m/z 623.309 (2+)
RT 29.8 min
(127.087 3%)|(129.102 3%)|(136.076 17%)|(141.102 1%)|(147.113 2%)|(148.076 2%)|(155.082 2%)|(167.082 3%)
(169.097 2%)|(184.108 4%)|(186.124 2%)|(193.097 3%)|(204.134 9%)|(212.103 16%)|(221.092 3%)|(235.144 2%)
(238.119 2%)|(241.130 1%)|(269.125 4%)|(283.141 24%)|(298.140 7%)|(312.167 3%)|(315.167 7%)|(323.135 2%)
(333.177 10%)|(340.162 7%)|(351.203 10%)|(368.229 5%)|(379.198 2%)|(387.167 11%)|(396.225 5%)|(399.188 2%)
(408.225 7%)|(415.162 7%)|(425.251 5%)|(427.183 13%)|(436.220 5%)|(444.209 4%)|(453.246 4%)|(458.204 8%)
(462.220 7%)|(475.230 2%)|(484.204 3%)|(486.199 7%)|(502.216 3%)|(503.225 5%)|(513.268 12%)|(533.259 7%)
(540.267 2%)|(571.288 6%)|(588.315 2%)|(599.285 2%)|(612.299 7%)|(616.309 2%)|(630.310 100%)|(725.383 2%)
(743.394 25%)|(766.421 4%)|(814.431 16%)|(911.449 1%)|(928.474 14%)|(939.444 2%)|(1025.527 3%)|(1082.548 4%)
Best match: YGPNALPAEEGK (99%)
PTMs: none
Calculated monoisotopic mass: 1244.6037 Da
Cleavages seen: 11 of 11
Protein match: Calcium-transporting ATPase (atp2a1l, A0A1S3NFL1)
Residues: 36-47
Organism: Salmo salar
Order not fixed by the main ion series: none
Peaks accounted for: 127.087 (GP-CO internal), 129.102 (y1-H2O), 136.076 (imm Y), 141.102 (PA-CO internal), 147.113 (y1), 155.082 (GP internal), 169.097 (PA internal), 184.108 (PN-CO internal), 186.124 (y2-H2O), 193.097 (a2), 204.134 (y2), 212.103 (PN internal), 221.092 (b2), 269.125 (GPN internal), 283.141 (PNA internal), 298.140 (PAE internal), 315.167 (y3-H2O), 333.177 (y3), 340.162 (GPNA internal), 396.225 (PNAL internal), 415.162 (b4-NH3), 427.183 (PAEE internal), 444.209 (y4-H2O), 462.220 (y4), 475.230 (a5), 484.204 (PAEEG internal), 486.199 (b5-NH3), 503.225 (b5), 513.268 (y10++), 533.259 (y5), 588.315 (a6), 599.285 (b6-NH3), 612.299 (y6-H2O), 616.309 (b6), 630.310 (y6), 725.383 (y7-H2O), 743.394 (y7), 814.431 (y8), 911.449 (y9-NH3), 928.474 (y9), 1025.527 (y10), 1082.548 (y11)

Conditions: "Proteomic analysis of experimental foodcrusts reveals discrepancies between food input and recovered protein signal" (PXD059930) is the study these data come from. Salmon, beef fat and beetroot were mixed in 20% steps (21 mixtures), cooked repeatedly in ceramic vessels and the charred foodcrust was sampled after the 1st, 5th and 9th cooking and after 52 days of burial. Proteomics tested how well the recovered proteins reflect the food input. This deposit holds a few food reference runs and a foodcrust run. Digestion protease: trypsin. Peptides were fragmented with HCD and the spectra were recorded on Orbitrap Fusion.